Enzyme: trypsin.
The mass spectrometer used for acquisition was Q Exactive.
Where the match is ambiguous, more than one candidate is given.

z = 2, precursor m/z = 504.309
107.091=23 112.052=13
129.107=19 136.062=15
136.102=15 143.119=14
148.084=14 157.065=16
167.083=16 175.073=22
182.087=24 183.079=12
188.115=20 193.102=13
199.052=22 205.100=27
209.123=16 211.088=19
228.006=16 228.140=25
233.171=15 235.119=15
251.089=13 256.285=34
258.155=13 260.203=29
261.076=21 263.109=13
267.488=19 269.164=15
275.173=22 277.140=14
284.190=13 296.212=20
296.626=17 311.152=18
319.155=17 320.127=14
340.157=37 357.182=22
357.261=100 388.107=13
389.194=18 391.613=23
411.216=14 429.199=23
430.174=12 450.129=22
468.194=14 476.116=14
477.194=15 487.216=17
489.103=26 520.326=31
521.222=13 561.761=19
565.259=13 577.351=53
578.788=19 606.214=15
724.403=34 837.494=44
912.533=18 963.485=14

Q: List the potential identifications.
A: GLIFGYPLK
Est. probability: 0.99

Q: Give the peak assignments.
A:
y1-H2O: 129.107
a2: 143.119
y2: 260.203
b3: 284.190
y3: 357.261
y4: 520.326
y5: 577.351
y6: 724.403
y7: 837.494

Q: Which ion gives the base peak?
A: The signal at m/z 357.261 is annotated y3: the last 3 residues (PLK), charge 1+.

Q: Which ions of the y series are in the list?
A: y2, y3, y4, y5, y6 and y7.

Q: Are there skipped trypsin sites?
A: None.

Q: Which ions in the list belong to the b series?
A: b3.